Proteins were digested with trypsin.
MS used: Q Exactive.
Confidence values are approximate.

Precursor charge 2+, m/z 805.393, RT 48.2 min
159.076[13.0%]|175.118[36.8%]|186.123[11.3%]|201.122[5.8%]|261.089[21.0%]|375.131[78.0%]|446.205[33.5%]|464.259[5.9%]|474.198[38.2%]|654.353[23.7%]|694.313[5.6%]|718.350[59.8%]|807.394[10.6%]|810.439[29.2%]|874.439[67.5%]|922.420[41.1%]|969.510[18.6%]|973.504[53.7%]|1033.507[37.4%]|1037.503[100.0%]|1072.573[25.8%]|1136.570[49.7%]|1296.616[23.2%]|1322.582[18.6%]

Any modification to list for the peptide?
Yes, oxidation on M11.

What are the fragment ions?
- 175.118: y1
- 718.350: y6
- 874.439: y8
- 1037.503: y9
- 1136.570: y10
- 261.089: b2
- 375.131: b3
- 474.198: b4
- 654.353: y6-CH4SO
- 810.439: y8-CH4SO
- 973.504: y9-CH4SO
- 1072.573: y10-CH4SO
- 446.205: a4

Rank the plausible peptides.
{"MENVVYGVPEM[Oxidation]IGR": "confident, 99%"}

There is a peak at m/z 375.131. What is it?
You are looking at b3 at m/z 375.131, which corresponds to the first 3 residues (MEN), charge 1+.

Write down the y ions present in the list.
y1, y6, y8, y9 and y10.

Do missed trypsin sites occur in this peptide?
It has none.